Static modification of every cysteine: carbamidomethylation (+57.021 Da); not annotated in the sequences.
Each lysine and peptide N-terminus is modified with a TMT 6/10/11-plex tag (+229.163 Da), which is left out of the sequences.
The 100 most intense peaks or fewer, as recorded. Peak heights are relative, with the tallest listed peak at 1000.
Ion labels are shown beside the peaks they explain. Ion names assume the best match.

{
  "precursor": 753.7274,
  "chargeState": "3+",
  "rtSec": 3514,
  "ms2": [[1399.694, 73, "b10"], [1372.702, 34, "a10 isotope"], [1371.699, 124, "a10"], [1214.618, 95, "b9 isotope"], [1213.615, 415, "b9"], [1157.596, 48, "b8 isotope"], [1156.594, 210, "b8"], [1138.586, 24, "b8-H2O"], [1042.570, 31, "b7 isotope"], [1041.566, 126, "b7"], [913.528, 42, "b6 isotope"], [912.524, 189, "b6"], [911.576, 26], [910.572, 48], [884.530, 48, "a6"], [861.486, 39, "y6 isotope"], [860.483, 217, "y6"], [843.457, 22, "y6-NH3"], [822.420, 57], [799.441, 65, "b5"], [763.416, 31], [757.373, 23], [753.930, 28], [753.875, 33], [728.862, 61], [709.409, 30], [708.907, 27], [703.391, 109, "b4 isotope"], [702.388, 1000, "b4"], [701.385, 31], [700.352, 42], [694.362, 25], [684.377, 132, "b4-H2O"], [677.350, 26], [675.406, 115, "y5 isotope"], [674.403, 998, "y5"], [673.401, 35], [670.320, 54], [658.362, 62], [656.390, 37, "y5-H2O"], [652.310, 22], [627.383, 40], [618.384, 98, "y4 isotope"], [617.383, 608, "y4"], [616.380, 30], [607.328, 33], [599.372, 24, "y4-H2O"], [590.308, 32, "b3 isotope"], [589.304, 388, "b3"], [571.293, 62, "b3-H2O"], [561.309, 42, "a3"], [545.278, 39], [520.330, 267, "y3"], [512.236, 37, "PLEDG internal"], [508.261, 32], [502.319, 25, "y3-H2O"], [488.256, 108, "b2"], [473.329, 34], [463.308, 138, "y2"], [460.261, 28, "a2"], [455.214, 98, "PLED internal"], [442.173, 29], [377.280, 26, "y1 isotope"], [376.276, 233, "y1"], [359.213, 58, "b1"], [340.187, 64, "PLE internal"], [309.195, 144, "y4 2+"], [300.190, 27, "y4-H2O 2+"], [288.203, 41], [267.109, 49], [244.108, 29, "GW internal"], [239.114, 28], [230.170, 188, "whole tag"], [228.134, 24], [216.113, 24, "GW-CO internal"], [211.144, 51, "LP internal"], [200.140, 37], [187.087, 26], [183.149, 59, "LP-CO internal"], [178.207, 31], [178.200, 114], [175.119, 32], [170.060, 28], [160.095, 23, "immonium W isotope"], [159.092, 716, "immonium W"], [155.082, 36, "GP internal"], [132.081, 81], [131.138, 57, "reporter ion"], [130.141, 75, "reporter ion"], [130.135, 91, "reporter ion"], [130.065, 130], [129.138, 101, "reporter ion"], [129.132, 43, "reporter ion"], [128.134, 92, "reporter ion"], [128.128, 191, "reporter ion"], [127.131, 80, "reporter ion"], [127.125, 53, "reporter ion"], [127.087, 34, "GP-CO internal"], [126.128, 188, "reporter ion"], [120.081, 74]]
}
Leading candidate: EETLPLEDGWWGPGSK
Reliability: 0.99
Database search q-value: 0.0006
Protein: Epoxide hydrolase 1 (Ephx1, Q9D379)
Protein positions: 24-39
Taxon: Mus musculus
Order not fixed by the main ion series: none

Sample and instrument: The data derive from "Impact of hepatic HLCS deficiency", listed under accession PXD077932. Species of origin: Mus musculus. The sample: run type: fraction series; material: liver; genotype: Hlcs floxed; time: 24 h fasted; tmt mix: eGFP-injected control and iCre-injected Hlcs liver knockout; fraction: 1. Enzymatic digestion was performed using trypsin. Note that the data were acquired on Orbitrap Fusion Lumos with HCD fragmentation.